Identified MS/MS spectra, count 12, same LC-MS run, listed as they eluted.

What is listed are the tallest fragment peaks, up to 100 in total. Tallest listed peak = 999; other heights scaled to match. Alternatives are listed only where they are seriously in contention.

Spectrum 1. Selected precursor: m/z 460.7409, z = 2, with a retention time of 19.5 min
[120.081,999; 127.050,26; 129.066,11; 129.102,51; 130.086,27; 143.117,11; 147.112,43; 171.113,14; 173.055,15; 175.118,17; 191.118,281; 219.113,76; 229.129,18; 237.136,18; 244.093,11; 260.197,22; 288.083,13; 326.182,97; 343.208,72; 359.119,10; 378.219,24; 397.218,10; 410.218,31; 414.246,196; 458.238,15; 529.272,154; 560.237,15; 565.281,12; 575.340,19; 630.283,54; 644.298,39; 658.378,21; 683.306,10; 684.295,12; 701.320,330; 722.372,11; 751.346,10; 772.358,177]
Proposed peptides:
#1 TPM[+15.9949]SVEIK | 90%
Precursor error: -1.3 ppm | Matched intensity: 9% | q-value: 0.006 | Taxon: Homo sapiens | Observed mass: 919.467 Da | Residues whose order the peaks leave open: S4-E6
Fragment matches: 147.11: y1, 260.20: y2, 575.34: y5, 722.37: y6, 410.22: y7++, 129.10: y1-H2O, 130.09: y1-NH3, 658.38: y6-CH4SO, 378.22: y7-CH4SO++, 171.11: a2

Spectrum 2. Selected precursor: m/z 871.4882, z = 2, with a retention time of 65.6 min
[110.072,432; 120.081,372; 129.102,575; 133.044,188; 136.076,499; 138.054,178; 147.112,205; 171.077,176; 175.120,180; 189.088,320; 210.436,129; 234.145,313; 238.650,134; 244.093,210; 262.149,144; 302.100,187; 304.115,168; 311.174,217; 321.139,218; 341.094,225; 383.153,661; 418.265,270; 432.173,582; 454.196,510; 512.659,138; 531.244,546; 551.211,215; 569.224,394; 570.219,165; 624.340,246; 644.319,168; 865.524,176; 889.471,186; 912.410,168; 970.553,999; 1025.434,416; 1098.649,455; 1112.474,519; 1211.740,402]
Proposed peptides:
#1 STDQVIKPVNLEALSK | 99%
Precursor error: -0.2 ppm | Matched intensity: 46% | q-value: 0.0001 | Taxon: Homo sapiens | Observed mass: 1740.962 Da | Residues whose order the peaks leave open: S1-T2, P8-E12, A13-L14
Fragment matches: 147.11: y1, 234.15: y2, 418.27: y4, 970.55: y9, 1098.65: y10, 1211.74: y11, 189.09: b2, 304.12: b3, 432.17: b4, 531.24: b5, 644.32: b6, 129.10: y1-H2O, 171.08: b2-H2O, 311.17: internal PVN, 624.34: internal PVNLEA

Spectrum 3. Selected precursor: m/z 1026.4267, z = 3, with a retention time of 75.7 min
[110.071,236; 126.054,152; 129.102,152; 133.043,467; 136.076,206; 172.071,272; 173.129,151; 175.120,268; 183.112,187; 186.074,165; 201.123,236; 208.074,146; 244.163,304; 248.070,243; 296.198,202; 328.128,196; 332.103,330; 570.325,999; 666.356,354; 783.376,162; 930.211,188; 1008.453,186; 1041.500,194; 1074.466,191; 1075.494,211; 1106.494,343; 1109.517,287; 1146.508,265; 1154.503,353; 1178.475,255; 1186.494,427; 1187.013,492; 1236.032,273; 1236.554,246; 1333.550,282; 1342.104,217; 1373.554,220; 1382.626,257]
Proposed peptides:
#1 GNC[+57.0215]SSTVC[+57.0215]GQDLQSHLC[+57.0215]M[+15.9949]C[+57.0215]AEGYALSR | 90%
Precursor error: +0.6 ppm | Matched intensity: 41% | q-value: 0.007 | Taxon: Homo sapiens | Observed mass: 3076.258 Da | Residues whose order the peaks leave open: G1-N2, S4-T6, G9-L16, C17-E21, G22-S26
Fragment matches: 175.12: y1, 666.36: y6, 1333.55: y11, 1106.49: y19++, 1186.49: y20++, 1236.03: y21++, 172.07: b2, 332.10: b3, 1008.45: y9-H2O, 1382.63: y12-CH4SO, 1154.50: y20-CH4SO++, 110.07: imm. H, 133.04: imm. C(cam), 136.08: imm. Y

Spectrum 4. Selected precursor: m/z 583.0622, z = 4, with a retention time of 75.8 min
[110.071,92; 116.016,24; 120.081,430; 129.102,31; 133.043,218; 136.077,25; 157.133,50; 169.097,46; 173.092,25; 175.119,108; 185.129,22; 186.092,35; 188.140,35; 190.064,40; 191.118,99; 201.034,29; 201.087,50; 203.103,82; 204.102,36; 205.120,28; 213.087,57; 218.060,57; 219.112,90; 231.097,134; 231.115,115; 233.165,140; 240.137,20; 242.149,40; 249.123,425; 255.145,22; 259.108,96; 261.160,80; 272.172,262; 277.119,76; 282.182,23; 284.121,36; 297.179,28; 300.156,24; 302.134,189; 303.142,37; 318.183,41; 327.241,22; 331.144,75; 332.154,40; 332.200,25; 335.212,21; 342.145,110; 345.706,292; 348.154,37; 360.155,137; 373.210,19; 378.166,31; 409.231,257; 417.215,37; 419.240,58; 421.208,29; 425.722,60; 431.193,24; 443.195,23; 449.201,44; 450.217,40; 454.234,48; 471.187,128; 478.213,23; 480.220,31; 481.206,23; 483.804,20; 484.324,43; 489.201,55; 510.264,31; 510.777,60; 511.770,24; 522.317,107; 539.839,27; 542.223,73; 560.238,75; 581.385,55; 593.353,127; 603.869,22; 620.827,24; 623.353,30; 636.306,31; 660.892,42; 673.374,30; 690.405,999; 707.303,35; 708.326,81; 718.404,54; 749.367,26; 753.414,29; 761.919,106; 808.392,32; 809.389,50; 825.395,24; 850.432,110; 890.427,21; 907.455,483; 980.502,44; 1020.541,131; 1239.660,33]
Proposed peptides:
#1 NLHDLDVSDNQLERVPPVIR | 90%
Precursor error: +0.5 ppm | Matched intensity: 8% | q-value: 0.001 | Taxon: Homo sapiens | Observed mass: 2328.220 Da | Residues whose order the peaks leave open: N1-D4, L5-D6, L12-R14, V15-P16, P17-I19
Fragment matches: 175.12: y1, 484.32: y4, 539.84: y9++, 603.87: y10++, 660.89: y11++, 718.40: y12++, 761.92: y13++, 480.22: b4, 708.33: b6, 825.40: b14++, 110.07: imm. H
Likely co-fragmented peptide: EFTEAFLGC[+57.0215]PAIHPR (3+), giving 272.17: y2, 277.12: b2, 378.17: b3, 409.23: y3, 522.32: y4, 593.35: y5, 690.41: y6, 850.43: y7, 907.46: y8, 1020.54: y9

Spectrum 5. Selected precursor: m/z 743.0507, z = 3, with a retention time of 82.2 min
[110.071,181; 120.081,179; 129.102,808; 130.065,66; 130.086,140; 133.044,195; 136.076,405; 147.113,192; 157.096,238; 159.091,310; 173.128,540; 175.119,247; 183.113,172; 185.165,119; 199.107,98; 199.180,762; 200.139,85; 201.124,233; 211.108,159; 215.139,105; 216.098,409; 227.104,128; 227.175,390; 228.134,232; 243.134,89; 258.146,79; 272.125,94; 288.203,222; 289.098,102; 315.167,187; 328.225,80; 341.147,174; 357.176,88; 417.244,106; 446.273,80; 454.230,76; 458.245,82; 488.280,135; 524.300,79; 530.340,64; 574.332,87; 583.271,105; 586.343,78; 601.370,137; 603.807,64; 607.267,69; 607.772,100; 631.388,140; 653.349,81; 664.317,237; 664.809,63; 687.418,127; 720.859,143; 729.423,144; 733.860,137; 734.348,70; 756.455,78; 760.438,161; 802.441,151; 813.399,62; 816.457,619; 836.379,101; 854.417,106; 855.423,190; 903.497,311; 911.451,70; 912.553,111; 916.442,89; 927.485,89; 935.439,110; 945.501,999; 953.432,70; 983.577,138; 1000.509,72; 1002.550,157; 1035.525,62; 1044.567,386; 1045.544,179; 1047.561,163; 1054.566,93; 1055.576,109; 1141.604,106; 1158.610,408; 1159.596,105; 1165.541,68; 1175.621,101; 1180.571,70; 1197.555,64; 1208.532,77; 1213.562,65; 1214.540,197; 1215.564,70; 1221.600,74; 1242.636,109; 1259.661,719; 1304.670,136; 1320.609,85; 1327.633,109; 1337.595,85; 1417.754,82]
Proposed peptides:
#1 LNPENLELEQTWETNIRK | 99%
Precursor error: +1.0 ppm | Matched intensity: 17% | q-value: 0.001 | Taxon: Homo sapiens | Observed mass: 2226.130 Da | Residues whose order the peaks leave open: L1-N2, P3-E4, N5-E7, T11-W12, N15-R17
Fragment matches: 147.11: y1, 530.34: y4, 631.39: y5, 760.44: y6, 1047.56: y8, 1175.62: y9, 1304.67: y10, 1417.75: y11, 1000.51: y16++, 228.13: b2, 454.23: b4, 1180.57: b10, 129.10: y1-H2O, 130.09: y1-NH3, 211.11: b2-NH3, 200.14: a2, 159.09: imm. W
Likely co-fragmented peptide: LITNVESQLAEIR (2+), giving 175.12: y1, 227.18: b2, 288.20: y2, 328.23: b3, 417.24: y3, 488.28: y4, 601.37: y5, 729.42: y6, 816.46: y7, 945.50: y8, 1044.57: y9, 1158.61: y10, 1259.66: y11

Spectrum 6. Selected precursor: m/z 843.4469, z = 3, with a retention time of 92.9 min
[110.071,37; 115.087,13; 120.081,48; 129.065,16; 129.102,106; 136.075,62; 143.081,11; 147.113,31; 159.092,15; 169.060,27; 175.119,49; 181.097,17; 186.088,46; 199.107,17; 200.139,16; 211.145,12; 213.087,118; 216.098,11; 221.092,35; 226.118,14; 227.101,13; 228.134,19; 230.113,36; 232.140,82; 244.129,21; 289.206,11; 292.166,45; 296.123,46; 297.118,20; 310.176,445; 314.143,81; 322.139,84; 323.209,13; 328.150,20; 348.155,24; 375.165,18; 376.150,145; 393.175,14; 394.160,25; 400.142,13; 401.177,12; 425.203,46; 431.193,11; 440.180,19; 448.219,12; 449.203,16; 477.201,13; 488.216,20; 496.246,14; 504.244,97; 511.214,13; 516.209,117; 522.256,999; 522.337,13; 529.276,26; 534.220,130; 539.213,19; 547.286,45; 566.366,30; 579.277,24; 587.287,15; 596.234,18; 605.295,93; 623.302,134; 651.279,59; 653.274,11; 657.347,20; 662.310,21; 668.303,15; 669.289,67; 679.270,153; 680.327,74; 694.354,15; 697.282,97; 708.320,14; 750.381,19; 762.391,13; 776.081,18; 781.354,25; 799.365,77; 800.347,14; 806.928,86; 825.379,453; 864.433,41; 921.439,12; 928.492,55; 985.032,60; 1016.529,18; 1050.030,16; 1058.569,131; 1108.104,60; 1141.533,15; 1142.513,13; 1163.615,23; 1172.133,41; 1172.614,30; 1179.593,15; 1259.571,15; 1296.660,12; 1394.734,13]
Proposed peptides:
#1 GQQVFLKDIWPTRDEIQAVER | 99%
Precursor error: +0.2 ppm | Matched intensity: 15% | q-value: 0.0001 | Taxon: Homo sapiens | Observed mass: 2527.319 Da | Residues whose order the peaks leave open: G1-Q2, P11-E20
Fragment matches: 175.12: y1, 657.35: y11++, 750.38: y12++, 806.93: y13++, 864.43: y14++, 928.49: y15++, 985.03: y16++, 1058.57: y17++, 1108.10: y18++, 1172.13: y19++, 186.09: b2, 314.14: b3, 1296.66: y11-NH3, 1163.62: y19-NH3++, 169.06: b2-NH3, 297.12: b3-NH3, 120.08: imm. F, 159.09: imm. W

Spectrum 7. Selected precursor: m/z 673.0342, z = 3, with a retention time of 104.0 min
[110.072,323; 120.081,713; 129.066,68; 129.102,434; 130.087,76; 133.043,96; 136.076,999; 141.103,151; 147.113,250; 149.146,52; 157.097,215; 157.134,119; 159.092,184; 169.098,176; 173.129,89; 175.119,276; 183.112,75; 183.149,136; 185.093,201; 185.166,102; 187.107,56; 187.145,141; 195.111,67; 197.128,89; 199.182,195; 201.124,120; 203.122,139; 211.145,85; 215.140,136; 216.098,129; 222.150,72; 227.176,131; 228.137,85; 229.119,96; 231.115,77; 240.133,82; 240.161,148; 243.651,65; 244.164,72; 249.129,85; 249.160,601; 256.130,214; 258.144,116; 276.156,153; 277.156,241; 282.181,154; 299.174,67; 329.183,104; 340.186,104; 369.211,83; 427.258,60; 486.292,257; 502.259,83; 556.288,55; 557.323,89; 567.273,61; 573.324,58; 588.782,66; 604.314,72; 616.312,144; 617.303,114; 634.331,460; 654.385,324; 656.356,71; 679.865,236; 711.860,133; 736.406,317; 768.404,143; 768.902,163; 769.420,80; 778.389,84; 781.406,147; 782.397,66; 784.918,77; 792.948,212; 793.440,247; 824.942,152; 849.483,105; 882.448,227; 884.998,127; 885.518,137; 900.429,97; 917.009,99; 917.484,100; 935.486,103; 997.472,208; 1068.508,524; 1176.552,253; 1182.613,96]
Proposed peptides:
#1 SPALLLSQLLPYM[+15.9949]ENRR | 90%
Precursor error: -0.9 ppm | Matched intensity: 28% | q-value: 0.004 | Taxon: Homo sapiens | Observed mass: 2016.081 Da | Residues whose order the peaks leave open: S1-P2, S7-Q8, L9-R16
Fragment matches: 175.12: y1, 604.31: y9++, 711.86: y11++, 768.40: y12++, 824.94: y13++, 917.01: y15++, 185.09: b2, 256.13: b3, 369.21: b4, 556.29: y4-H2O, 679.87: y11-CH4SO++, 736.41: y12-CH4SO++, 792.95: y13-CH4SO++, 793.44: b8-NH3, 157.10: a2, 228.14: a3, 282.18: internal PAL, 329.18: internal LSQ, 136.08: imm. Y, 768.90: y12++ isotope

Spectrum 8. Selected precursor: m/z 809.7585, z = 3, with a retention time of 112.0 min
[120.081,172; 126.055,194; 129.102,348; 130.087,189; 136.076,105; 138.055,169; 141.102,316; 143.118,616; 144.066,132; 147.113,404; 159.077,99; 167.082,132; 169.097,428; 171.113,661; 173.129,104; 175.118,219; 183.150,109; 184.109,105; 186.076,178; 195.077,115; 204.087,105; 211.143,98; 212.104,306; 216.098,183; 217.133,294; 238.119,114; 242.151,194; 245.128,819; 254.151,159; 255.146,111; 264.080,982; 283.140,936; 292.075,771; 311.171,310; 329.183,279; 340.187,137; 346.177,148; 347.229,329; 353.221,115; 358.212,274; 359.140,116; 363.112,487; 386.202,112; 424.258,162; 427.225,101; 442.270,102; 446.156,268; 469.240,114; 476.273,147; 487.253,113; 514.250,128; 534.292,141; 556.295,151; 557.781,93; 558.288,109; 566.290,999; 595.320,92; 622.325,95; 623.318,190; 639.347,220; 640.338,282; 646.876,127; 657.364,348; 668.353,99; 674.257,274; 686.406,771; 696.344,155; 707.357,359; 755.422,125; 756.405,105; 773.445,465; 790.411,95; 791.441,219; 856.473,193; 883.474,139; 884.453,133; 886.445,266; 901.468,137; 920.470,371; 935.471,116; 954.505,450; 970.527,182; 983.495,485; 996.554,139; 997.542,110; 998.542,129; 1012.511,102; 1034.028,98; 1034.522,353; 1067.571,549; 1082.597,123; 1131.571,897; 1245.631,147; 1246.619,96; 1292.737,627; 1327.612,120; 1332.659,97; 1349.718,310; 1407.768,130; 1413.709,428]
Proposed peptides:
#1 AVASLNTPFIPANPNM[+15.9949]SPLESIK | 99%
Precursor error: +0.9 ppm | Matched intensity: 65% | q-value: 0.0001 | Taxon: Homo sapiens | Observed mass: 2426.254 Da | Residues whose order the peaks leave open: A1-V2, N6-T7, P8-F9, P11-A12, P18-L19, S21-I22
Fragment matches: 147.11: y1, 347.23: y3, 476.27: y4, 686.41: y6, 773.45: y7, 920.47: y8, 1034.52: y9, 1131.57: y10, 566.29: y10++, 1245.63: y11, 623.32: y11++, 1413.71: y13, 707.36: y13++, 171.11: b2, 242.15: b3, 329.18: b4, 442.27: b5, 657.36: b7, 901.47: b9, 129.10: y1-H2O, 130.09: y1-NH3, 755.42: y7-H2O, 756.41: y7-NH3, 970.53: y9-CH4SO, 1067.57: y10-CH4SO, 534.29: y10-CH4SO++, 557.78: y10-NH3++, 1349.72: y13-CH4SO, 311.17: b4-H2O, 424.26: b5-H2O, 639.35: b7-H2O, 640.34: b7-NH3, 883.47: b9-H2O, 884.45: b9-NH3, 996.55: b10-H2O, 997.54: b10-NH3, 143.12: a2, 141.10: internal PA-CO, 159.08: internal AS, 169.10: internal PA, 183.15: internal IP-CO, 184.11: internal NP-CO, 211.14: internal IP, 212.10: internal NP, 216.10: internal NT, 217.13: internal PF-CO, 245.13: internal PF, 283.14: internal PAN, 340.19: internal PLE, 346.18: internal TPF, 358.21: internal PFI, 359.14: internal PNM[+15.9949], 386.20: internal ASLN, 120.08: imm. F, 558.29: y10-NH3++ isotope, 998.54: b10-NH3 isotope

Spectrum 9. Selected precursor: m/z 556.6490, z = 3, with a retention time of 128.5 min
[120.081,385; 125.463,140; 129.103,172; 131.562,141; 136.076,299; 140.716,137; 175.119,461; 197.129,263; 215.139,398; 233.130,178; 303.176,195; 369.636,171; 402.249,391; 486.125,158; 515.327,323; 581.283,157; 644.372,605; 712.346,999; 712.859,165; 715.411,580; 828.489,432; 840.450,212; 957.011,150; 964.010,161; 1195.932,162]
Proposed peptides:
#1 IAQDLGLELAELVQR | 99%
Precursor error: -0.1 ppm | Matched intensity: 45% | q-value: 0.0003 | Observed mass: 1666.925 Da | Residues whose order the peaks leave open: I1-E8
Fragment matches: 175.12: y1, 303.18: y2, 402.25: y3, 515.33: y4, 644.37: y5, 715.41: y6, 828.49: y7, 840.45: b8, 581.28: b6-NH3

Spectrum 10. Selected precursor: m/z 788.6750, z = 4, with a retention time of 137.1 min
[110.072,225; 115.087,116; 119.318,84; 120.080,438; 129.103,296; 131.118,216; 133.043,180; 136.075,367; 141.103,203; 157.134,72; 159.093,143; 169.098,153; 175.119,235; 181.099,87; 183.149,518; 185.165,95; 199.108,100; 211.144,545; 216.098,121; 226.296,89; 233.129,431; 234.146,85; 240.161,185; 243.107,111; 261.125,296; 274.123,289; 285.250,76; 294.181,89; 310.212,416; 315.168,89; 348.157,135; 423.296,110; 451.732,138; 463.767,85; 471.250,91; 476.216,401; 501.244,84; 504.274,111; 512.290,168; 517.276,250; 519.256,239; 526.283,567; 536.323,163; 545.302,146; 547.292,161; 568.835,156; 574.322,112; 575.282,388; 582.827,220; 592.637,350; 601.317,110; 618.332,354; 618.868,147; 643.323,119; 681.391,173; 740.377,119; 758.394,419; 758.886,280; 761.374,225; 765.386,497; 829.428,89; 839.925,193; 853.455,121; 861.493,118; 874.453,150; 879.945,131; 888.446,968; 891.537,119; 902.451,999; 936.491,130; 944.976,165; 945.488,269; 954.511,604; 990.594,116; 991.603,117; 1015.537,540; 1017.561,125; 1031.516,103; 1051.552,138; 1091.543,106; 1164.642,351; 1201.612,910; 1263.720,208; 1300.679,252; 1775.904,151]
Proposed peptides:
#1 LC[+57.0215]GPSKPTLPLVIPYSQVWIHFVTNER | 99%
Precursor error: +0.6 ppm | Matched intensity: 75% | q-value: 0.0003 | Taxon: Homo sapiens | Observed mass: 3150.671 Da | Residues whose order the peaks leave open: L1-C2, G3-K6, T8-L9, S16-Q17, T24-E26
Fragment matches: 175.12: y1, 519.26: y4, 618.33: y5, 765.39: y6, 902.45: y7, 451.73: y7++, 1015.54: y8, 1201.61: y9, 601.32: y9++, 1300.68: y10, 758.39: y12++, 839.93: y13++, 1775.90: y14, 888.45: y14++, 592.64: y14+++, 944.98: y15++, 274.12: b2, 643.32: b6, 740.38: b7, 954.51: b9, 1051.55: b10, 526.28: b10++, 1164.64: b11, 582.83: b11++, 1263.72: b12, 501.24: y4-H2O, 879.95: y14-NH3++, 936.49: b9-H2O, 517.28: b10-H2O++, 574.32: b11-NH3++, 853.46: b16-H2O++, 181.10: internal PT-H2O, 183.15: internal LP-CO, 199.11: internal PT, 211.14: internal LP, 216.10: internal SQ, 233.13: internal PY-CO, 261.13: internal PY, 310.21: internal PLV, 315.17: internal SQV, 348.16: internal PYS, 423.30: internal LPLV, 476.22: internal PYSQ, 575.28: internal PYSQV, 110.07: imm. H, 120.08: imm. F, 133.04: imm. C(cam), 136.08: imm. Y, 159.09: imm. W

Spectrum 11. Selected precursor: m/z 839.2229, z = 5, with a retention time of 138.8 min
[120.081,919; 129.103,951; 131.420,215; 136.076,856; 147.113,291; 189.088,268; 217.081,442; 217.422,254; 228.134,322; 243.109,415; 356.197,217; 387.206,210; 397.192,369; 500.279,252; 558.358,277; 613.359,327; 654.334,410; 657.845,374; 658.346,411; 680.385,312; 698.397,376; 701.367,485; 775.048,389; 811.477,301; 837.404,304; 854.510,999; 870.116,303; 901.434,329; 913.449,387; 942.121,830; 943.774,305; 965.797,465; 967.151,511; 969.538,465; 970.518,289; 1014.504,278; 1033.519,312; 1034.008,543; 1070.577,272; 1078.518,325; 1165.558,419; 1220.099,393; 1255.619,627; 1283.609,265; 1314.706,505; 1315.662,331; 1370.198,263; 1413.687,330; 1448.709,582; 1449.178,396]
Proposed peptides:
#1 LGIPMSVLMGANIASEVADEKFC[+57.0215]ETTIGC[+57.0215]KDPAQGQLLK | 90%
Precursor error: +1.4 ppm | Matched intensity: 45% | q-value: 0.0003 | Taxon: Homo sapiens | Observed mass: 4191.078 Da | Residues whose order the peaks leave open: L1-V7, M9-A11, N12-I13, S15-D19, E20-K21, F22-I27, G28-K30, P32-Q34, G35-L38
Fragment matches: 147.11: y1, 558.36: y5, 854.51: y8, 969.54: y9, 1314.71: y12, 657.85: y12++, 1033.52: y18++, 775.05: y20+++, 942.12: y25+++, 965.80: y26+++, 1165.56: y32+++, 698.40: b7, 811.48: b8, 1070.58: b11, 129.10: y1-H2O, 680.39: b7-H2O, 243.11: internal GAN, 120.08: imm. F, 658.35: y12++ isotope

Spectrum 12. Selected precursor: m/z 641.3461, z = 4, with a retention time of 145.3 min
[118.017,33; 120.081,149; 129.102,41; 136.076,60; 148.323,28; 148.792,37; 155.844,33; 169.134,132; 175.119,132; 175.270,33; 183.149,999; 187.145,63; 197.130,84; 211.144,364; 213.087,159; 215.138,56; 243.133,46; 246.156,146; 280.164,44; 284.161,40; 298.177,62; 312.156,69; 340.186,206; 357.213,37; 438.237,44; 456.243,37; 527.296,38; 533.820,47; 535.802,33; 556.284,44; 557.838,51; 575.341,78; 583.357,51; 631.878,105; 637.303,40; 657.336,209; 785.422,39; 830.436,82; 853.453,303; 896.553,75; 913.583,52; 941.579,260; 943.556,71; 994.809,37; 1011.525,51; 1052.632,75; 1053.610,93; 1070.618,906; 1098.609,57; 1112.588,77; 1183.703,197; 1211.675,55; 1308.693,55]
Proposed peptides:
#1 SPVLTFAGGLPDVPVTSAPVTAFYR | 90%
Precursor error: +0.9 ppm | Matched intensity: 20% | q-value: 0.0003 | Taxon: Homo sapiens | Observed mass: 2561.355 Da | Residues whose order the peaks leave open: S1-V3, L4-G9, L10-V13, P14-V15, S17-A18, P19-V20, F23-Y24
Fragment matches: 175.12: y1, 243.13: y3++, 556.28: y4, 657.34: y5, 853.45: y7, 1011.53: y9, 1112.59: y10, 1308.69: y12, 284.16: b3, 830.44: b9, 120.08: imm. F, 136.08: imm. Y

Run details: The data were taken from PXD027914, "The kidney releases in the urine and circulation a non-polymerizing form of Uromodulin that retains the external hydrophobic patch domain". The biological source of the sample is Homo sapiens. Protein cleavage by trypsin. The spectra were recorded with HCD fragmentation.